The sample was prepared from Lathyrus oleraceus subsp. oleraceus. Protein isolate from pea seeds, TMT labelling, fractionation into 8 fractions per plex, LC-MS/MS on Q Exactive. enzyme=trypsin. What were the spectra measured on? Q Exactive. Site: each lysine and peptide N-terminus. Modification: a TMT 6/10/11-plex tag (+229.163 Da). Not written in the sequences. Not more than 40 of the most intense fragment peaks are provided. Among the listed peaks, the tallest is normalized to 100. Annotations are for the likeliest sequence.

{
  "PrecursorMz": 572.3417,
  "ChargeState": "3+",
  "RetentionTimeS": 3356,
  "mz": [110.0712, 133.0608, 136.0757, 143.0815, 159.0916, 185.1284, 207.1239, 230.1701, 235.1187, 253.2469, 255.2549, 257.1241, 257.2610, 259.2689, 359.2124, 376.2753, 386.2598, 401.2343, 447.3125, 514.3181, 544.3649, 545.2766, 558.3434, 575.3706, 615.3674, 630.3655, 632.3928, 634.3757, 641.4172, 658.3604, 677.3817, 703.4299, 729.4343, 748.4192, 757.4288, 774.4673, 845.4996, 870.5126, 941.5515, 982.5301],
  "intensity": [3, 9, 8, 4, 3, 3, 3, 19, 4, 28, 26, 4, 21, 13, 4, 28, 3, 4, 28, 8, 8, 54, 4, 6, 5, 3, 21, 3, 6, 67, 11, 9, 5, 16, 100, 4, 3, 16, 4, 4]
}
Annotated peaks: 376.2753 is y1 | 447.3125 is y2 | 575.3706 is y3 | 632.3928 is y4 | 703.4299 is y5 | 774.4673 is y6 | 845.4996 is y7 | 359.2124 is b1 | 545.2766 is b3 | 658.3604 is b4 | 757.4288 is b5 | 870.5126 is b6 | 941.5515 is b7 | 558.3434 is y3-NH3 | 615.3674 is y4-NH3 | 634.3757 is y11-H2O 2+ | 630.3655 is a4 | 729.4343 is a5 | 143.0815 is AA internal | 185.1284 is IA internal | 257.1241 is AGQ internal | 230.1701 is tag ion
Sequence: EADIVIAAAGQAK - 99%
Mods: only the fixed ones; Theoretical neutral mass: 1714.0031 Da; Precursor error: +0.1 ppm